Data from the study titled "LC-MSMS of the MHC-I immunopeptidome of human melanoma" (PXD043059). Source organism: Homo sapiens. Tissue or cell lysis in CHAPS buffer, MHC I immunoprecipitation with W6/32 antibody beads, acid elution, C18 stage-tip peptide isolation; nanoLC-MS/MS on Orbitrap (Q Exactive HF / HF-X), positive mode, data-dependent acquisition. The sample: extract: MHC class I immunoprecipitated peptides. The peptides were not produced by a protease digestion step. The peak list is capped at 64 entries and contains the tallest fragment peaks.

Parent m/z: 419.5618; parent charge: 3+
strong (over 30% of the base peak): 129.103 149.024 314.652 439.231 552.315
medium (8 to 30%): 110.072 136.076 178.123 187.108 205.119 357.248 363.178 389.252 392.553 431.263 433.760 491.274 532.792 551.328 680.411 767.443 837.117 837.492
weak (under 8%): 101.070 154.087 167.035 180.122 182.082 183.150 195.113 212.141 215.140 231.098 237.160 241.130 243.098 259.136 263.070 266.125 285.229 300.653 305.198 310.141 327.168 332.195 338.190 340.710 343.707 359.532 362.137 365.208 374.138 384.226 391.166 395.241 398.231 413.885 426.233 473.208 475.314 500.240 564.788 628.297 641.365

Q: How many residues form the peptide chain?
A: Its length is 10 residues.

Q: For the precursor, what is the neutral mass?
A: 1255.664 Da = 3 × (m/z − 1.00728).

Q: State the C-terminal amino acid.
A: Residue: tyrosine (Y).

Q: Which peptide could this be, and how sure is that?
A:
#1 KM(+15.99)DVSKITRY 99%

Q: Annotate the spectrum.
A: 136.076 is imm. Y, 182.082 is y1, 212.141 is b2-CH4SO, 327.168 is b3-CH4SO, 332.195 is y5-NH3²⁺, 340.710 is y5²⁺, 362.137 is M(+15.99)DV internal, 374.138 is b3-NH3, 384.226 is y6²⁺, 391.166 is b3, 398.231 is p-CH4SO³⁺, 413.885 is p-NH3³⁺, 426.233 is b4-CH4SO, 433.760 is y7²⁺, 439.231 is y3, 473.208 is b4-NH3, 491.274 is y8²⁺, 532.792 is y9-CH4SO²⁺, 552.315 is y4, 564.788 is y9²⁺, 641.365 is b6-CH4SO, 680.411 is y5, 767.443 is y6

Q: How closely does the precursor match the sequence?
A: The mass error is +3.3 ppm, as the calculated m/z is 419.5604.

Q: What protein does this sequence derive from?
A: Zinc finger protein 644 (ZNF644, Q9H582), residues 294 to 303.

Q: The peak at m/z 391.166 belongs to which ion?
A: The peak at m/z 391.166 is the ion b3, which here means the first 3 residues (KMD), charge 1+.